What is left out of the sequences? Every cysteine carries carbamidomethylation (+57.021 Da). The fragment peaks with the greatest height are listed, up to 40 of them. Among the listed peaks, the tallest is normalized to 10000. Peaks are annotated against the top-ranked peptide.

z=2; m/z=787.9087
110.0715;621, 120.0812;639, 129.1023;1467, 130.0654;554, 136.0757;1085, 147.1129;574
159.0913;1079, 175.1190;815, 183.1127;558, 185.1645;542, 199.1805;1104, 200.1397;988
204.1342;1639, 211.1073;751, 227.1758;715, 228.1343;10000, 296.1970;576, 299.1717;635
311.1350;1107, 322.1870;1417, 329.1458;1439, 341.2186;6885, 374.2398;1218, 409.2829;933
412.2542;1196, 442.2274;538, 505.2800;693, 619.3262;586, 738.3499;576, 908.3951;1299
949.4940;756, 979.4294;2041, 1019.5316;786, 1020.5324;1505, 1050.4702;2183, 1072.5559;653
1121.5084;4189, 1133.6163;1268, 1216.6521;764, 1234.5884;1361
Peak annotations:
147.1129,y1 +K
204.1342,y2 +G
374.2398,y4 +GI
505.2800,y5 +M
619.3262,y6 +N
908.3951,y8 +CE
979.4294,y9 +A
1050.4702,y10 +A
1121.5084,y11 +A
1234.5884,y12 +I
228.1343,b2 +LN
341.2186,b3 +L
129.1023,y1-H2O
211.1073,b2-NH3
200.1397,a2
199.1805,internal LI-CO
227.1758,internal LI
412.2542,internal NLIA
Best candidate: LNLIAAACENMGIGK [confident]
Mods: only the fixed ones
Elemental formula: C66H115N19O21S2
Precursor error: +4.6 ppm
Bonds covered: 11 of 14
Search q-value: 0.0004
Source protein: dihydrofolate reductase (PSYICH_LOCUS3106, A0A9P0CPS8)
Location: 5-19
Organism: Psylliodes chrysocephalus
Measured neutral mass: 1573.803 Da
Stretches of unproven order: L1-N2, C8-E9, G12-I13

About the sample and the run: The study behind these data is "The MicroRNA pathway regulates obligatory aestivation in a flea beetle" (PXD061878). Sample source (organism): Psylliodes chrysocephalus. Experimental condition: material: whole body, adult females (pool of 4). Digestion enzyme: trypsin. Instrument used: Q Exactive. Fragmentation used: HCD.